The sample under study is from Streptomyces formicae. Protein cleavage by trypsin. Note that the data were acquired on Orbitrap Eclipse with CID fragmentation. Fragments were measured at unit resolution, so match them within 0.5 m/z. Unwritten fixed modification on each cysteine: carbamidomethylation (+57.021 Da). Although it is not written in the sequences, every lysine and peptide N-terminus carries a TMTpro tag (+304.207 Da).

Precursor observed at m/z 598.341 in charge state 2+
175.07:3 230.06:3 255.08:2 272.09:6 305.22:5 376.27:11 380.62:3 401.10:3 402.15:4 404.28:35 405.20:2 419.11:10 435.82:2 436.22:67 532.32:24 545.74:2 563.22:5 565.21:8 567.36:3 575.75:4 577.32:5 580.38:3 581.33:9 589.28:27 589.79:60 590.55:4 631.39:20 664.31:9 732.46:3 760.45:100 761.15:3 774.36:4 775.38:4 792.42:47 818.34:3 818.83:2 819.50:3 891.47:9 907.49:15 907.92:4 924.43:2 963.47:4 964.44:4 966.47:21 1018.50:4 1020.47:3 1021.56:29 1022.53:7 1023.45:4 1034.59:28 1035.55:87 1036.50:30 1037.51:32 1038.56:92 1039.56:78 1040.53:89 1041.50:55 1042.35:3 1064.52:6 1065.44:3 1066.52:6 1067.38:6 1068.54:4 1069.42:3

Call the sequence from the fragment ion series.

Taking the precursor at m/z 598.341 with its charge of 2+, we get a neutral mass of 1194.667 Da.

Reading from the C-terminal end, the y series starts at water plus a proton (19.018):
y1 175.07: +156.05 = R
y3 436.22: +261.15 = a gap consistent with C(+57.02) + T, or F + N, or M(+15.99) + N
y4 565.21: +128.99 = E
y5 664.31: +99.10 = V
y6 792.42: +128.11 = Q
MH+ - last y ion: 403.25 = V with the terminal +304.21

The b series goes from the N-terminus, and its starting value is a proton (1.007):
b1 404.28: +403.27 = V with the terminal +304.21
b2 532.32: +128.04 = Q
b3 631.39: +99.07 = V
b4 760.45: +129.06 = E
b5 907.49: +147.04 = F
b6 1021.56: +114.07 = N
Last b ion to whole peptide (MH+, less water): 156.10 = R

We match the spectrum to VQVEFNR, calculated mass 1194.668 Da.

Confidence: high, 99%
Matched peaks:
175.07	y(1)
272.09	y(2)-NH3
376.27	a(1)
404.28	b(1)
405.20	b(1) M+1
419.11	y(3)-NH3
436.22	y(3)
532.32	b(2)
565.21	y(4)
589.79	prec-H2O++
631.39	b(3)
664.31	y(5)
732.46	a(4)
760.45	b(4)
774.36	y(6)-H2O
775.38	y(6)-NH3
792.42	y(6)
907.49	b(5)
1021.56	b(6)
1022.53	b(6) M+1